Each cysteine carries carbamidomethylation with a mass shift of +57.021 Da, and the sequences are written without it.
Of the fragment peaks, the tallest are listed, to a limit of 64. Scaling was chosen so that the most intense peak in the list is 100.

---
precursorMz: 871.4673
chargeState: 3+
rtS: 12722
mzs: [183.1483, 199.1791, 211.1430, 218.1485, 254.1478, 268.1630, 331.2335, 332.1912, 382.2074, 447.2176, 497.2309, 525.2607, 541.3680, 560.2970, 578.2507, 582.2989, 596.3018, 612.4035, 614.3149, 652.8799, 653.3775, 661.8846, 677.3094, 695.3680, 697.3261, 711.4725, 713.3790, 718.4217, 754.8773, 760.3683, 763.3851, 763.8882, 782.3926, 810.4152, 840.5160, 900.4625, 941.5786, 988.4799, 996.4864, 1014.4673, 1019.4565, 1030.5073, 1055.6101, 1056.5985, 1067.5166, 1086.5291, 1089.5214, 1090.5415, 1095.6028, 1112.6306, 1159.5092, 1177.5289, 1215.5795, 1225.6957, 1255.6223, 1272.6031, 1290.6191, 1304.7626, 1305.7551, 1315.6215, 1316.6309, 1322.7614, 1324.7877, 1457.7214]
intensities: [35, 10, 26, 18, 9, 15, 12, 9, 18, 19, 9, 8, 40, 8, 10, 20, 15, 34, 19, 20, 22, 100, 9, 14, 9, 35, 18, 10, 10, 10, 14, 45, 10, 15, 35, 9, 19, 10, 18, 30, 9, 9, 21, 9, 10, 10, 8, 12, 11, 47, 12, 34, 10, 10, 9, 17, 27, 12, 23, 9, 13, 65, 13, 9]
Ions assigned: 218.1485 y2, 331.2335 y3, 541.3680 y5, 612.4035 y6, 711.4725 y7, 840.5160 y8, 1055.6101 y10, 1112.6306 y11, 1225.6957 y12, 1322.7614 y13, 661.8846 y13++, 718.4217 y14++, 614.3149 b7, 713.3790 b8, 1014.4673 b11, 1177.5289 b12, 1290.6191 b13, 1095.6028 y11-NH3, 1304.7626 y13-H2O, 652.8799 y13-H2O++, 653.3775 y13-NH3++, 254.1478 b3-H2O, 497.2309 b6-H2O, 596.3018 b7-H2O, 695.3680 b8-H2O, 1159.5092 b12-H2O, 1272.6031 b13-H2O, 183.1483 internal LP-CO, 211.1430 internal LP, 268.1630 internal PLG, 382.2074 internal PLGN
Top candidate: ASLGGEVVGEDYLPLGNTEVAPIIAK, probability 0.99
Modified residues: none
Share of listed intensity explained: 66%
Backbone bonds with an ion: 14 of 25
Measured neutral mass: 2611.380 Da

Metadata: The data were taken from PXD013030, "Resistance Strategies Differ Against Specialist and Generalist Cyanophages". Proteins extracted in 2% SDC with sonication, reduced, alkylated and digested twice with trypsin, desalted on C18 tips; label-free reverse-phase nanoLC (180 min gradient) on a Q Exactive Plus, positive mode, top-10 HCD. Sample details: organism: Synechococcus; treatment: cyanophage infection. Proteins were proteolysed with trypsin. Fragmentation was done with HCD.